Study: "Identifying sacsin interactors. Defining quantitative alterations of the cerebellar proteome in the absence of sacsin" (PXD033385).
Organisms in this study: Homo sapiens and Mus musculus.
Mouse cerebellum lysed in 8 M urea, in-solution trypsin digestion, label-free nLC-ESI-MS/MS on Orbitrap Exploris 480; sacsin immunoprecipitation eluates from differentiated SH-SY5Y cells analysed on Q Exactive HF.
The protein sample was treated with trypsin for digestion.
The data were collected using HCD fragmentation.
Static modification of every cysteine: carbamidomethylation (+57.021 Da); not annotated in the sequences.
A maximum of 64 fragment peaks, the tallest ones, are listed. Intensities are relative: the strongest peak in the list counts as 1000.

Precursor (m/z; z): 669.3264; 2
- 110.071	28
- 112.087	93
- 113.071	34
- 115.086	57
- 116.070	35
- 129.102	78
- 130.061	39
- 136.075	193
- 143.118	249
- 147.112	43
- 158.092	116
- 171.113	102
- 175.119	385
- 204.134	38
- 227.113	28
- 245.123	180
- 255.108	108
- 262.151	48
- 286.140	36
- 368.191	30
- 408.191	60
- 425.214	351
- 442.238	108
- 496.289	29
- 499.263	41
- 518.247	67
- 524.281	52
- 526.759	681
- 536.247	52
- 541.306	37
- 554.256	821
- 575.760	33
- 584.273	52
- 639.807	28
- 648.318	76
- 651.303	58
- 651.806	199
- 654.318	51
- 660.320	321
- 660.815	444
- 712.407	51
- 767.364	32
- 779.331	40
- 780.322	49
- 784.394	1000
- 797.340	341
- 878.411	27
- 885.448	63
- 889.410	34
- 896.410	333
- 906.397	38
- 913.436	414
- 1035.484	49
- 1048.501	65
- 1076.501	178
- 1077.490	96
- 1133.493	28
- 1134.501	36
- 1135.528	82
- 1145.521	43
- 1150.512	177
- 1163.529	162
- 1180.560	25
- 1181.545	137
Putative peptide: GLDRVQDEYSR
Confidence: 0.99
Molecular formula: C55H88N18O21
Calculated monoisotopic mass: 1336.6371 Da
Intensity explained: 82%
Residues whose order the peaks leave open: G1-L2, Q6-D7
Fragment assignments: 112.087 is Imm-R-NH3; 136.075 is Imm-Y; 143.118 is a2; 158.092 is y1-NH3; 171.113 is b2; 175.119 is y1; 245.123 is y2-NH3; 262.151 is y2; 286.140 is b3; 408.191 is y3-NH3; 425.214 is y3; 442.238 is b4; 499.263 is internal DRVQ; 518.247 is y8-NH3++; 524.281 is b5-NH3; 526.759 is y8++; 536.247 is y4-H2O; 541.306 is b5; 554.256 is y4; 575.760 is y9-NH3++; 584.273 is y9++; 660.320 is precursor-H2O++; 660.815 is precursor-NH3++; 767.364 is b7-NH3; 779.331 is y6-H2O; 780.322 is y6-NH3; 784.394 is b7; 797.340 is y6; 896.410 is y7; 913.436 is b8; 1035.484 is y8-NH3; 1048.501 is a9; 1076.501 is b9; 1145.521 is b10-H2O; 1150.512 is y9-NH3; 1163.529 is b10